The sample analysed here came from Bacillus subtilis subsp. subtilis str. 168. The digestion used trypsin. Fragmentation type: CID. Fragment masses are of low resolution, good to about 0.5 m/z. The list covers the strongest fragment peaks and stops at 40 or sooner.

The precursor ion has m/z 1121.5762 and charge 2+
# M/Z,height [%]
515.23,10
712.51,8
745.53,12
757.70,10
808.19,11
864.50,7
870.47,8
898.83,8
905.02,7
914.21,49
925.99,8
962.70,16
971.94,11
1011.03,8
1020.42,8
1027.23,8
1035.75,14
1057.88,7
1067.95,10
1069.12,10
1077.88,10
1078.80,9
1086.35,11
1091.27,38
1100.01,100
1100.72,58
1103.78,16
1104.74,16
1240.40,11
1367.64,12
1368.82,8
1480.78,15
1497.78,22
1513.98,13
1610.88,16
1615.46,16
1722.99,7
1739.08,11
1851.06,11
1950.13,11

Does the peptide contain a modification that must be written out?
Yes, it has carbamylation on the N-terminus and carbamidomethylation on C10.

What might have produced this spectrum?
(carb)-EQDVLTPREC(cam)LILQEVEK [fairly confident]

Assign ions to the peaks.
y6 = 745.53, y12 = 1513.98, y12²⁺ = 757.70, y13²⁺ = 808.19, y14²⁺ = 864.50, y15²⁺ = 914.21, y17²⁺ = 1035.75, b4 = 515.23, b12 = 1497.78, b13 = 1610.88, b14 = 1739.08, y15-H2O²⁺ = 905.02, y16-H2O²⁺ = 962.70, b6-NH3 = 712.51, b11-NH3 = 1367.64, b12-NH3 = 1480.78, b15-NH3 = 1851.06, b16-NH3 = 1950.13, y16²⁺ or y8 = 971.94, b11-NH3 isotope = 1368.82

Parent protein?
Transcriptional regulatory protein ComA (comA, P14204), residues 150 to 167.

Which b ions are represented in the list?
b4, b12, b13 and b14.

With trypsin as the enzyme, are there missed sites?
The count is 1, after R8.

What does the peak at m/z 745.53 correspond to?
m/z 745.53 is labelled y6, which refers to the last 6 residues (LQEVEK), charge 1+.